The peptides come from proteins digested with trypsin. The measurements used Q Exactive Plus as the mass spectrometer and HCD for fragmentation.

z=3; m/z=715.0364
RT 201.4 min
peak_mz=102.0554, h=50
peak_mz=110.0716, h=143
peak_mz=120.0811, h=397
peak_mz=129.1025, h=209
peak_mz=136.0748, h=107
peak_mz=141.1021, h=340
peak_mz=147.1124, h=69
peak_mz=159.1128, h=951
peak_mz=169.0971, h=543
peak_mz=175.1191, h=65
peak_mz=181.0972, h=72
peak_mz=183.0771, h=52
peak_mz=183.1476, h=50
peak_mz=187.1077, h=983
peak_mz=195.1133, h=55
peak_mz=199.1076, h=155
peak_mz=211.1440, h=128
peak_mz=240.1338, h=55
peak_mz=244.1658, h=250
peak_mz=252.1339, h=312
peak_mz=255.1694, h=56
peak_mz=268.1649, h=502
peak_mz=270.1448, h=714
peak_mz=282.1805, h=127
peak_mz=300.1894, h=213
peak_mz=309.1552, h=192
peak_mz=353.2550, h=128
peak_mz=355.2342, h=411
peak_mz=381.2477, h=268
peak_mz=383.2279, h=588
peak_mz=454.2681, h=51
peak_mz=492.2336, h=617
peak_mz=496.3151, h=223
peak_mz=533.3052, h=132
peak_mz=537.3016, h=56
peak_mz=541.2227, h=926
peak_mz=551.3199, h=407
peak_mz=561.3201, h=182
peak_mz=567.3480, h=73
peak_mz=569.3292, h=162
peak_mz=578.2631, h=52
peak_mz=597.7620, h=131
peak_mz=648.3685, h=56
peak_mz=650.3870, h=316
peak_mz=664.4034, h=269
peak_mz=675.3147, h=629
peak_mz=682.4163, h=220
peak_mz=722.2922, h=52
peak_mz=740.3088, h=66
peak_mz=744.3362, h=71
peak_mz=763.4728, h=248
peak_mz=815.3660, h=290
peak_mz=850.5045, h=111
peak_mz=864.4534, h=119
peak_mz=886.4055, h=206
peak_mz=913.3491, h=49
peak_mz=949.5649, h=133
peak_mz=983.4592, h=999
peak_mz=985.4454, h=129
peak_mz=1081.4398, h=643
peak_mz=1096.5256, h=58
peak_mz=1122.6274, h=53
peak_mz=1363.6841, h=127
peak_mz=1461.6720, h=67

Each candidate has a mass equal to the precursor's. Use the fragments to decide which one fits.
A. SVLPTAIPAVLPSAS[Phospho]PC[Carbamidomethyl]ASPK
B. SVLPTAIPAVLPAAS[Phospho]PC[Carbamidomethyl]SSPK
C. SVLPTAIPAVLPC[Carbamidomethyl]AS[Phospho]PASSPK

Best fit: B

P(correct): 99%
Peaks accounted for: [(983.4592, "y_10-H3PO4"), (187.1077, "b_2"), (159.1128, "a_2"), (541.2227, "y_10++"), (270.1448, "int. PTA"), (1081.4398, "y_10"), (675.3147, "y_6"), (492.2336, "y_10-H3PO4++"), (383.2279, "int. LPTA"), (169.0971, "b_2-H2O"), (268.1649, "int. PAV"), (551.3199, "b_6-H2O"), (252.1339, "int. PTA-H2O"), (815.3660, "y_8-H3PO4"), (664.4034, "b_7-H2O"), (381.2477, "int. IPAV"), (244.1658, "y_2"), (682.4163, "b_7"), (300.1894, "b_3"), (129.1025, "y_1-H2O"), (886.4055, "y_9-H3PO4"), (569.3292, "b_6"), (199.1076, "int. PT"), (949.5649, "b_10"), (597.7620, "y_11++"), (211.1440, "int. LP"), (282.1805, "b_3-H2O"), (1363.6841, "y_14-H3PO4"), (850.5045, "b_9"), (181.0972, "int. PT-H2O"), (744.3362, "y_7-H3PO4"), (147.1124, "y_1"), (1461.6720, "y_14"), (240.1338, "int. PAA"), (578.2631, "y_5"), (183.1476, "int. LP-CO"), (913.3491, "y_8")]